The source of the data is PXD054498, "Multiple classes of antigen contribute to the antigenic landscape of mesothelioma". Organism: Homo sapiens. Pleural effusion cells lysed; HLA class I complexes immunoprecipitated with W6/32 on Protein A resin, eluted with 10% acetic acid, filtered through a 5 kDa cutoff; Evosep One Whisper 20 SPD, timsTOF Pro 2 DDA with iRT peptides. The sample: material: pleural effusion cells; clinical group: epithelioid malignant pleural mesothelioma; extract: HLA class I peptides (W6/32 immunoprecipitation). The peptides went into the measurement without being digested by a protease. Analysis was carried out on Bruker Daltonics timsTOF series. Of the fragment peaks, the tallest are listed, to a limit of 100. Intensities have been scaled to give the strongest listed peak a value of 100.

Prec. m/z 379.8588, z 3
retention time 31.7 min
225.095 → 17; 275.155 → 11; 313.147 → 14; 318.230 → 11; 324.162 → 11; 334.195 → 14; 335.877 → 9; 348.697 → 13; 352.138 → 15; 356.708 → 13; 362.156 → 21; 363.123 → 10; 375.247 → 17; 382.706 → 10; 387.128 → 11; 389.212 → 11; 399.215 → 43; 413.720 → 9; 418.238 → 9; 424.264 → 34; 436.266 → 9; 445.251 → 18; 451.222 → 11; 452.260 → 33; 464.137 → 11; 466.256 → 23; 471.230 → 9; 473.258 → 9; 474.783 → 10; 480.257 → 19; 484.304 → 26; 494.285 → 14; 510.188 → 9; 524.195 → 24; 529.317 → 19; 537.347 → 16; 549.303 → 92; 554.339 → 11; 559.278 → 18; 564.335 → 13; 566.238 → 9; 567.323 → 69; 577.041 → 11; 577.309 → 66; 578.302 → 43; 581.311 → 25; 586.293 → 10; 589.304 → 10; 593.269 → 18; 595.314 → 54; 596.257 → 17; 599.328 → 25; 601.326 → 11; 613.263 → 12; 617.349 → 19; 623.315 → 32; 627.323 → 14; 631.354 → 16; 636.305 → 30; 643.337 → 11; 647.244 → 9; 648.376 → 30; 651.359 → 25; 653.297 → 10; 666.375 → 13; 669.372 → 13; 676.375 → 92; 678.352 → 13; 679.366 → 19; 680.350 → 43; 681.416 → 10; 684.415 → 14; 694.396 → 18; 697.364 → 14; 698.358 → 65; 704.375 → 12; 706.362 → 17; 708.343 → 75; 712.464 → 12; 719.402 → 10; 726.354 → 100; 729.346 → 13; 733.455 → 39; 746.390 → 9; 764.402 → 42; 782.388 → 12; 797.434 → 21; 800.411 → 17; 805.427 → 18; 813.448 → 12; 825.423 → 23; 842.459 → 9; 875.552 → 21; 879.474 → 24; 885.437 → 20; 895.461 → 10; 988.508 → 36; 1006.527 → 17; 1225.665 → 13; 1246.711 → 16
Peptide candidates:
  MEIKSHVFF: high, 99%
Modifications: none
Formula: C54H80N12O13S
Monoisotopic mass: 1136.5689 Da
Precursor error: -12.5 ppm
Share of listed intensity explained: 23%
From protein: Serine/threonine-protein kinase Sgk1 (SGK1, O00141)
Neutral mass: 1136.555 Da
Order not fixed by the main ion series: E2-I3
Fragment assignments:
726.354 b6
708.343 b6-H2O
698.358 a6
764.402 y6
988.508 y8-H2O
452.260 KSHV internal
636.305 y5
825.423 b7
797.434 a7
1006.527 y8
313.147 y2
324.162 SHV internal
589.304 b5
382.706 y6++
746.390 y6-H2O
471.230 SHVF internal